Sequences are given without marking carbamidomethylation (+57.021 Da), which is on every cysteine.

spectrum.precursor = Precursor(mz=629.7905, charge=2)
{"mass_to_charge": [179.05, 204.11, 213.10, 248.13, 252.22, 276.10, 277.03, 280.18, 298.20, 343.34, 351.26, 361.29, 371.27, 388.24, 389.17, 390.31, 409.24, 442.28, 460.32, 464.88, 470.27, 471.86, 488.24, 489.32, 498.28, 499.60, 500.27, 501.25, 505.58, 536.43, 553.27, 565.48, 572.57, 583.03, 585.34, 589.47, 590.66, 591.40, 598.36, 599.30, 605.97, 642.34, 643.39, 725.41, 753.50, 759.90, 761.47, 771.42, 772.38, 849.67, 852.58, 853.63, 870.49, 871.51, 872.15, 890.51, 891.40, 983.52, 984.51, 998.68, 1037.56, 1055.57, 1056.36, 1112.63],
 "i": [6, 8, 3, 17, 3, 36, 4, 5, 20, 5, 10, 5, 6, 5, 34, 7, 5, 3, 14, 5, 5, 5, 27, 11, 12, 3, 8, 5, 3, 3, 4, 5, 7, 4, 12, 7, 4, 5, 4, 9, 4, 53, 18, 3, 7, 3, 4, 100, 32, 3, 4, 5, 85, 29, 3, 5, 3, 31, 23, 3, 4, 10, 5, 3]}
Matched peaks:
- y2, 204.11
- y3, 351.26
- y4, 498.28
- y5, 585.34
- y6, 642.34
- y7, 771.42
- y8, 870.49
- y9, 983.52
- b2, 276.10
- b3, 389.17
- b4, 488.24
- b7, 761.47
- b9, 1055.57
- b10, 1112.63
- b3-H2O, 371.27
- b4-H2O, 470.27
- b5-H2O, 599.30
- b9-H2O, 1037.56
- a2, 248.13
- a3, 361.29
- a4, 460.32
- b3 M+1, 390.31
- b4 M+1, 489.32
- y6 M+1, 643.39
- y7 M+1, 772.38
- y8 M+1, 871.51
- y9 M+1, 984.51
Best hit: N(deam)CIVEGSFFGK
Confidence: 99%
Mods: deamidation on N1; Formula: C56H83N13O18S; Calculated mass: 1257.5700 Da; Explained intensity: 77%; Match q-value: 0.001; Precursor neutral mass: 1257.566 Da

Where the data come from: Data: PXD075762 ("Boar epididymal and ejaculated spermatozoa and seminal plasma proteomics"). The sample is from Sus scrofa domesticus. Sample details: strain: Pietrain; material: epididymal spermatozoa; health: mature fertile; fraction: gel band 14; extract: SDS extraction, SDS-PAGE in-gel tryptic digest. For digestion, trypsin was used. How were the spectra acquired? On LTQ Orbitrap Velos, using CID. The fragment scans are low resolution (about ±0.5 m/z).